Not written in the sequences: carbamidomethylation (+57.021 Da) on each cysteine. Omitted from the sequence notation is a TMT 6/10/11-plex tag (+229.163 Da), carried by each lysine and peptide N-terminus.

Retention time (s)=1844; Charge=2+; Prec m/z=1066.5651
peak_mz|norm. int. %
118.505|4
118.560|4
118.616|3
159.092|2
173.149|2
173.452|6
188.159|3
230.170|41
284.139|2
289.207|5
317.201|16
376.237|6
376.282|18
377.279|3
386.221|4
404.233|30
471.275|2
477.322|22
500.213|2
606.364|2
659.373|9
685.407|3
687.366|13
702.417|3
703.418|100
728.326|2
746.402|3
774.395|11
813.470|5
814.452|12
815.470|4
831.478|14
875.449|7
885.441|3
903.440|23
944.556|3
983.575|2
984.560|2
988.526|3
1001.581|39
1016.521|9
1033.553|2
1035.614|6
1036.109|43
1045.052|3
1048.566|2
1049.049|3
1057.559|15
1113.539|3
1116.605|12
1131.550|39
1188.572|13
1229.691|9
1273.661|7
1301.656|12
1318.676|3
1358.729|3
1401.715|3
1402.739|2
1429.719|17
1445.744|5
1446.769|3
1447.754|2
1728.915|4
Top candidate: SSPWSELDGLQPETK
Match confidence: secure
Other candidates: none in contention
Formula: C89[13C]8H152N20[15N]2O31
Intensity explained: 80%
Backbone bonds with an ion: 12 of 14
Observed mass: 2131.116 Da
Peak labels: {"y4": 703.418, "cleaved tag": 230.170, "b8": 1131.550, "y7": 1001.581, "b2": 404.233, "b6": 903.440, "y2": 477.322, "b11": 1429.719, "b1": 317.201, "precursor-H2O^2": 1057.559, "y5": 831.478, "b9": 1188.572, "b4": 687.366, "y5-NH3": 814.452, "y8": 1116.605, "b10": 1301.656, "b5": 774.395, "b7": 1016.521, "y9": 1229.691, "a4": 659.373, "a10": 1273.661, "a6": 875.449, "a2": 376.237, "a1": 289.207, "y5-H2O": 813.470, "b2-H2O": 386.221, "a11": 1401.715, "a5": 746.402, "a7": 988.526, "b8-H2O": 1113.539, "y10": 1358.729, "y4-H2O": 685.407, "y6": 944.556, "y7-NH3": 984.560, "y3": 606.364, "PWSELD internal": 728.326, "PWSE internal": 500.213, "W immonium": 159.092, "PW internal": 284.139, "y7-H2O": 983.575}

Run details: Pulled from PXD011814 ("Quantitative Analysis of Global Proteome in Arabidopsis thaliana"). Sample: Arabidopsis thaliana. Experimental condition: material: seedling. Protease for the digest: trypsin. The instrument was Q Exactive, and the fragmentation method was HCD.